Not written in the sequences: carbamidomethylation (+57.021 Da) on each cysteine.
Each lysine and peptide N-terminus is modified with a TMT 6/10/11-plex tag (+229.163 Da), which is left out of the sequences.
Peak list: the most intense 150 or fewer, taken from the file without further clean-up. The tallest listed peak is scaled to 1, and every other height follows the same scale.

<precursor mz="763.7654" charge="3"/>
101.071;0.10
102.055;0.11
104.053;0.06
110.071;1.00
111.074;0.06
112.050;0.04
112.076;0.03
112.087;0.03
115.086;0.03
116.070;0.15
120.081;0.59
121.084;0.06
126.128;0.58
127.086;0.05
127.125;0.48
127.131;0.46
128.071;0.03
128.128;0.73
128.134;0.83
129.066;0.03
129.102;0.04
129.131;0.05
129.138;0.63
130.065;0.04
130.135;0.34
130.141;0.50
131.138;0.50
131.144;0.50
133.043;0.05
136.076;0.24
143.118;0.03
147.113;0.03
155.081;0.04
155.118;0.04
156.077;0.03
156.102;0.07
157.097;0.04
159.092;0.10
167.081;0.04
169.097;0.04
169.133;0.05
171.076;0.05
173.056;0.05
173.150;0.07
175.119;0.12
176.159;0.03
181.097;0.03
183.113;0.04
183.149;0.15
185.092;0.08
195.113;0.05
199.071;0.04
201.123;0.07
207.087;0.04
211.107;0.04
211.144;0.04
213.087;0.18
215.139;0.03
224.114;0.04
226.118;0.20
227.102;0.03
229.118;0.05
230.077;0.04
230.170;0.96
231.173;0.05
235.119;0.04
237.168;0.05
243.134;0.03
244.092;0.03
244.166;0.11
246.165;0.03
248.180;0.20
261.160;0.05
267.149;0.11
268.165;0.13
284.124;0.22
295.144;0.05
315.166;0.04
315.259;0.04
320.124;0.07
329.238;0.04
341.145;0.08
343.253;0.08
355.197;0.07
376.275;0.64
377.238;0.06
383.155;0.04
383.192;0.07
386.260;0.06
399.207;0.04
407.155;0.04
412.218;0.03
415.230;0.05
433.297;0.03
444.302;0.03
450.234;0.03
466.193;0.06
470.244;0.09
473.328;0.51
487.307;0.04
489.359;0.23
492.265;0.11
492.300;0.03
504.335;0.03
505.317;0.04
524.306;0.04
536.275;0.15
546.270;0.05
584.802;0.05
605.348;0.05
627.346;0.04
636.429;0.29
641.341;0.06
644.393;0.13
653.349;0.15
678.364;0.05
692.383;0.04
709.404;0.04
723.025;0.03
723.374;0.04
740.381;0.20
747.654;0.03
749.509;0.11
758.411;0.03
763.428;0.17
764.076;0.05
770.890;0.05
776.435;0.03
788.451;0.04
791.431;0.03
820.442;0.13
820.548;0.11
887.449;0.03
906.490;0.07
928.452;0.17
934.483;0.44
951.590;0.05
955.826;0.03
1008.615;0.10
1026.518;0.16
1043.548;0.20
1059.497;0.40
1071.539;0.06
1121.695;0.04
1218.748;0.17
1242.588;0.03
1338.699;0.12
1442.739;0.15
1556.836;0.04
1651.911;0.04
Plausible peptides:
#1 FDLSQNHPLGMAIFLK (very strong, 99%)
Modifications: only the fixed ones
Elemental formula: C101[13C]8H171N23[15N]2O26S
Calculated mass: 2288.2757 Da
Bonds covered: 15 of 15
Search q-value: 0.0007
Source protein: Fatty acid synthase (FASN, P49327)
Location: 1772-1787
Species: Homo sapiens
Fragment assignments:
| m/z | ion |
|---|---|
| 101.071 | Imm-Q |
| 104.053 | Imm-M |
| 110.071 | Imm-H |
| 111.074 | Imm-H+i |
| 120.081 | Imm-F |
| 121.084 | Imm-F+i |
| 126.128 | reporter |
| 127.125 | reporter |
| 127.131 | reporter |
| 128.128 | reporter |
| 128.134 | reporter |
| 129.131 | reporter |
| 129.138 | reporter |
| 130.135 | reporter |
| 130.141 | reporter |
| 131.138 | reporter |
| 131.144 | reporter |
| 230.170 | whole tag |
| 231.173 | whole tag+i |
| 268.165 | internal PLG |
| 376.275 | y1 |
| 377.238 | b1 |
| 399.207 | internal PLGM |
| 470.244 | internal PLGMA |
| 489.359 | y2 |
| 492.265 | b2 |
| 536.275 | b7(2+) |
| 584.802 | b8(2+) |
| 605.348 | b3 |
| 636.429 | y3 |
| 641.341 | b9(2+) |
| 692.383 | b4 |
| 749.509 | y4 |
| 770.890 | b12(2+) |
| 820.442 | b5 |
| 820.548 | y5 |
| 906.490 | a6 |
| 934.483 | b6 |
| 951.590 | y6 |
| 1008.615 | y7 |
| 1043.548 | a7 |
| 1071.539 | b7 |
| 1121.695 | y8 |
| 1218.748 | y9 |
| 1338.699 | b10 |

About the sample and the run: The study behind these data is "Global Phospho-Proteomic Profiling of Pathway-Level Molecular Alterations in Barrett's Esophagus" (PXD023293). Sampled organism(s): Homo sapiens. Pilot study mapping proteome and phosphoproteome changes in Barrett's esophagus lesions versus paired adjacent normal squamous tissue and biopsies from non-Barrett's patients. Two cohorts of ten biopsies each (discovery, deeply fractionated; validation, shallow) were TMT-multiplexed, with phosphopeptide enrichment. The sample: material: esophageal biopsy; multiplexed: Barrett's esophagus, paired adjacent normal and non-Barrett's control biopsies. The protease used was trypsin. The instrument was Q Exactive HF-X. Multiply charged fragments may be listed at their singly charged m/z, since the data were charge-deconvoluted.